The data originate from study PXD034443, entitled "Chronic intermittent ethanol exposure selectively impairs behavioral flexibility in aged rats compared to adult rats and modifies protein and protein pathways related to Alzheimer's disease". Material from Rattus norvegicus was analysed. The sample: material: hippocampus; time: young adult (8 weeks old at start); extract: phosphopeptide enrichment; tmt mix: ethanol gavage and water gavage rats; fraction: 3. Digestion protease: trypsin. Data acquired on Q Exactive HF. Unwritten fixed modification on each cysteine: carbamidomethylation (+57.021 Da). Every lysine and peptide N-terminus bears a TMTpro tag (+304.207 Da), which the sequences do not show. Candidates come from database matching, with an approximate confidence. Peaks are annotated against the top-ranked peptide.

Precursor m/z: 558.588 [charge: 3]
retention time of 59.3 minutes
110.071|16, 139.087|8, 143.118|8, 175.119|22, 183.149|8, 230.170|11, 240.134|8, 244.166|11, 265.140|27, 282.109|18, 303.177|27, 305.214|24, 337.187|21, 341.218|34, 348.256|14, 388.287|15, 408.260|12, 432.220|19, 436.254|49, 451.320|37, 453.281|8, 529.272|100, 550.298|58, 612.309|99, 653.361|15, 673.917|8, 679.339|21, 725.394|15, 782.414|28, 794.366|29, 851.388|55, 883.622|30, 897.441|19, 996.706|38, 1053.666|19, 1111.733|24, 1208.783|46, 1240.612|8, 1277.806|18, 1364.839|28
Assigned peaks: 175.12 -> y1+, 265.14 -> y4++, 303.18 -> y2+, 305.21 -> intact tag, 408.26 -> a1+, 432.22 -> y3+, 436.25 -> b1+, 529.27 -> y4+, 550.30 -> b2+, 612.31 -> y5-H3PO4+, 679.34 -> b3+, 725.39 -> y6-H3PO4+, 782.41 -> y7-H3PO4+, 794.37 -> b4+, 851.39 -> b5+, 897.44 -> y8-H3PO4+
First choice: MNEDGLT(+79.97)PEQR
Estimated probability: 99%
Modifications: phosphorylation on T7
Molecular formula: C59[13C]7H110N17[15N]2O27PS
Matched intensity: 57%
Bond coverage: 9 of 10
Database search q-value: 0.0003
Neutral mass: 1672.742 Da
Order not shown by the fragments: L6-T7